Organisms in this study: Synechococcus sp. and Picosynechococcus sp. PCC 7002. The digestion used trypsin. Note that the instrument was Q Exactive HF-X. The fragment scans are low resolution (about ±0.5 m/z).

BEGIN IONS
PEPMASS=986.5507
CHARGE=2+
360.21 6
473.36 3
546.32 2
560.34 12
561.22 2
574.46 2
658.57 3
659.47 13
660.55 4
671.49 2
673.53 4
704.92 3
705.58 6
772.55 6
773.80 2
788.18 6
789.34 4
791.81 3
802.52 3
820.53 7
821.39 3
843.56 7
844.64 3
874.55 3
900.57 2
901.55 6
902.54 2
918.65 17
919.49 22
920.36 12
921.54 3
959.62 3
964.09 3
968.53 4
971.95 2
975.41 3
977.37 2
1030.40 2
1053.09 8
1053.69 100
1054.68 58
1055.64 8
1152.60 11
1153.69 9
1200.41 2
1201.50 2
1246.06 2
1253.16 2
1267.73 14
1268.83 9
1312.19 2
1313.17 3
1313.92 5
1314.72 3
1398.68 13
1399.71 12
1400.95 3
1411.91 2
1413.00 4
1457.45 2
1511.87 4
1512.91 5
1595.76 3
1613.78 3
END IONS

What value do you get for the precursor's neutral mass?
From (m/z − 1.00728) × 2 we get 1971.087 Da.

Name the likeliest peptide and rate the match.
- FLAELMDVPIAIVSLGAGR: almost certain

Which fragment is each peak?
1053.69 (y11), 1054.68 (y11 isotope), 919.49 (b8), 1267.73 (y13), 659.47 (y7), 1398.68 (y14), 560.34 (y6), 920.36 (b8 isotope), 1399.71 (y14 isotope), 1152.60 (y12), 1153.69 (y12 isotope), 1268.83 (y13 isotope), 843.56 (y9), 820.53 (b7), 360.21 (y4), 772.55 (y8), 901.55 (b8-H2O), 1511.87 (y15), 660.55 (y7 isotope), 844.64 (y9 isotope), 821.39 (b7 isotope), 802.52 (b7-H2O), 473.36 (y5), 902.54 (b8-H2O isotope), 574.46 (b5), 561.22 (y6 isotope)

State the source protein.
Adenylosuccinate synthetase (purA, B1XIL5, Picosynechococcus sp.), residues 399 to 417.

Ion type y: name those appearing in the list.
y4, y5, y6, y7, y8, y9, y11, y12, y13, y14 and y15.

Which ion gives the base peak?
For m/z 1053.69, the assignment is y11: the last 11 residues (PIAIVSLGAGR), charge 1+.

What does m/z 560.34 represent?
m/z 560.34 is identified as y6, representing the last 6 residues (SLGAGR), charge 1+.